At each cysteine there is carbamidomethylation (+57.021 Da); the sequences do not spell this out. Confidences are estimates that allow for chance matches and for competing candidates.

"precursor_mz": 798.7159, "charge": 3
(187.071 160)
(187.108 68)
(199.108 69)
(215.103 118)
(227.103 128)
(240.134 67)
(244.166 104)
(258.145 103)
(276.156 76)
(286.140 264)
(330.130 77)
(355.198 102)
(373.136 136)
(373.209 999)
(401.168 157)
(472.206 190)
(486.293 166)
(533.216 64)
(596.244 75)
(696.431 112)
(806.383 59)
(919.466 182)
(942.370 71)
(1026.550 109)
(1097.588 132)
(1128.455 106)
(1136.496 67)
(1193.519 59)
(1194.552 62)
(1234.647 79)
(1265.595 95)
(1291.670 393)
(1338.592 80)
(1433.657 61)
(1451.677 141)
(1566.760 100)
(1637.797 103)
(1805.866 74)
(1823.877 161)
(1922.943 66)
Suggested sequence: ADVDAVWAGW(diox)GHASENPLLPEK
Estimated confidence: 85%
Elemental formula: C107H156N28O35
Calculated mass: 2393.1288 Da
Precursor mass error: -1.2 ppm
Explained intensity: 75%
Bond coverage: 15 of 21
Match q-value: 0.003
Protein match: Acetyl-CoA carboxylase (ACC1, Q00955)
Protein positions: 141-162
Protein's organism: Saccharomyces cerevisiae
Stretches of unproven order: A1-D2, G9-W10, S14-N16, P17-L18, E21-K22
Peak annotations: 373.21: y3 | 1291.67: y12 | 286.14: b3 | 472.21: b5 | 486.29: y4 | 1823.88: y16 | 187.07: b2 | 401.17: b4 | 1097.59: y10 | 227.10: int(PE) | 215.10: int(DV) | 696.43: y6 | 1026.55: y9 | 258.15: a3 | 1637.80: y15 | 355.20: y3-H2O | 1566.76: y14 | 1234.65: y11 | 330.13: int(DVD) | 276.16: y2 | 1805.87: y16-H2O | 199.11: int(PE-CO) | 187.11: y3(2+) | 1922.94: y17 | 533.22: int(WAGW(diox))

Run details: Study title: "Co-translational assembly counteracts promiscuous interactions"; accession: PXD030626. Taxon: Saccharomyces cerevisiae. Digestion was done with trypsin. Analysis was carried out on Orbitrap Fusion Lumos. The peak lists were processed by MaxQuant, which moves fragments of known charge to their 1+ m/z.